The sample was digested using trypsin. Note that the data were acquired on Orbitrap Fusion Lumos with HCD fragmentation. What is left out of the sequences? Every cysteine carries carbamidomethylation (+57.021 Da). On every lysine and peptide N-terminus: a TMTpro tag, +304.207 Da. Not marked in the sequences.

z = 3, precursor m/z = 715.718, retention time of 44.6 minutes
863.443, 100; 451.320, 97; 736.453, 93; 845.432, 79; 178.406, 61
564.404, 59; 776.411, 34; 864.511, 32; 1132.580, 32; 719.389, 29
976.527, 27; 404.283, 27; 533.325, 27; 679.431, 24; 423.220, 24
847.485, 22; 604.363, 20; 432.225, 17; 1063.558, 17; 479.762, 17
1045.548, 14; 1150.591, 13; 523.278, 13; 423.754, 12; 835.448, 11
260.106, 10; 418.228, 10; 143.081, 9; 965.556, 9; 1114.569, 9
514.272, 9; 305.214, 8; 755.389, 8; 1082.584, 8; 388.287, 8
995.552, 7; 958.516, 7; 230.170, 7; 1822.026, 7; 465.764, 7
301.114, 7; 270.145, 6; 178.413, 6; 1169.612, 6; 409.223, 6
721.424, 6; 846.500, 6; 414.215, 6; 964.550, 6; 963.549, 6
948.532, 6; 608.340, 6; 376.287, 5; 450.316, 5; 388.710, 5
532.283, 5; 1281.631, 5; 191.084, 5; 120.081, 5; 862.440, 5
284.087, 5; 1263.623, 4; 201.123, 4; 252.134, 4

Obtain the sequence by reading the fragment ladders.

The neutral mass of the precursor (m/z 715.718, 3+) is 2144.132 Da.

y series read C-terminus first; origin at water plus a proton (19.018):
y1 451.320: +432.302 = K(+304.21)
y2 564.404: +113.084 = L/I
y3 679.431: +115.027 = D
y4 736.453: +57.022 = G
y5 864.511: +128.058 = Q
y6 995.552: +131.041 = M
y7 1082.584: +87.032 = S
y8 1169.612: +87.028 = S
Interval from the last y ion to the full peptide (MH+): 975.53 = an unresolved gap

Starting from a proton (1.007), the b series reads from the N-terminus:
b1 404.283: +403.276 = V with the terminal +304.21
b2 533.325: +129.042 = E
b3 604.363: +71.038 = A
b4 719.389: +115.026 = D
b5 776.411: +57.022 = G
b6 863.443: +87.032 = S
b7 976.527: +113.084 = L/I
b8 1063.558: +87.031 = S
b9 1150.591: +87.033 = S
b10 1281.631: +131.040 = M

The matched peptide is VEADGSLSSMQGDLK, calculated mass 2144.128 Da. These steps cannot tell L from I.

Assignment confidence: 99%
Matched peaks: 451.320 (y1 +K) | 564.404 (y2 +L) | 679.431 (y3 +D) | 736.453 (y4 +G) | 864.511 (y5 +Q) | 995.552 (y6 +M) | 1082.584 (y7 +S) | 1169.612 (y8 +S) | 404.283 (b1 +V) | 533.325 (b2 +E) | 604.363 (b3 +A) | 719.389 (b4 +D) | 776.411 (b5 +G) | 863.443 (b6 +S) | 976.527 (b7 +L) | 1063.558 (b8 +S) | 1150.591 (b9 +S) | 1281.631 (b10 +M) | 846.500 (y5-H2O) | 847.485 (y5-NH3) | 423.754 (y5-H2O^2) | 845.432 (b6-H2O) | 958.516 (b7-H2O) | 1045.548 (b8-H2O) | 1132.580 (b9-H2O) | 1263.623 (b10-H2O) | 376.287 (a1) | 835.448 (a6) | 948.532 (a7) | 201.123 (int. SL) | 260.106 (int. MQ) | 301.114 (int. QGD) | 305.214 (whole tag)